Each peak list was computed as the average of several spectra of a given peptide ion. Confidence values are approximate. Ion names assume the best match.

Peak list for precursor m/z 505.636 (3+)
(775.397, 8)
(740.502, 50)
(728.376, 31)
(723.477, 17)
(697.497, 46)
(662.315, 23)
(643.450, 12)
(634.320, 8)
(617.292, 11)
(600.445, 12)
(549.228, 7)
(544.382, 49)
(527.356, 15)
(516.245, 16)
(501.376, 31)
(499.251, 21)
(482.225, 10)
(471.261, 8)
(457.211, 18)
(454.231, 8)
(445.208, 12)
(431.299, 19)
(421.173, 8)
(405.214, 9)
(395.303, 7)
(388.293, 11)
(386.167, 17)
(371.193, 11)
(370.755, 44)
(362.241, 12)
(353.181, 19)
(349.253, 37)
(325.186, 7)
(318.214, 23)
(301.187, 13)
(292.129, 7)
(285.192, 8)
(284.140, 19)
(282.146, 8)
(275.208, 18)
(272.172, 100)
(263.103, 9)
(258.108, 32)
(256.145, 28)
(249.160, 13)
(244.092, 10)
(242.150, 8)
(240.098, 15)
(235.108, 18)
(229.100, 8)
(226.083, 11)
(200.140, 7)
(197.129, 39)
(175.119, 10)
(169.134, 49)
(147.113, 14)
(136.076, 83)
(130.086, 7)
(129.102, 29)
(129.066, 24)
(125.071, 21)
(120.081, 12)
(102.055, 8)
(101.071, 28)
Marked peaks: 136.08 Y immonium, 740.50 y6, 169.13 internal PV-28, 544.38 y4, 370.76 y6^2, 197.13 internal PV, 258.11 b3, 129.10 y1-18, 101.07 a2, 129.07 b2, 318.21 y2, 662.32 b6, 499.25 b5, 431.30 y3, 353.18 internal EQI-18, 386.17 b4, 723.48 y6-17, 527.36 y4-17, 240.10 b3-18, 147.11 y1, 301.19 y2-17, 362.24 y6-17^2, 643.45 y5, 371.19 internal EQI, 482.23 b5-17, 405.21 internal QIY, 102.06 E immonium, 242.15 internal QI, 775.40 b7, 634.32 a6, 285.19 internal IK[Carbamyl], 471.26 a5, 130.09 y1-17
Match: GAEQIYIPVLIK[Carbamyl]K
Posterior probability: 0.99
Explained intensity: 57%; Bonds covered: 11 of 12; Stretches of unproven order: G1-A2

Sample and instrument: Species: Escherichia coli. Acquired with HCD fragmentation.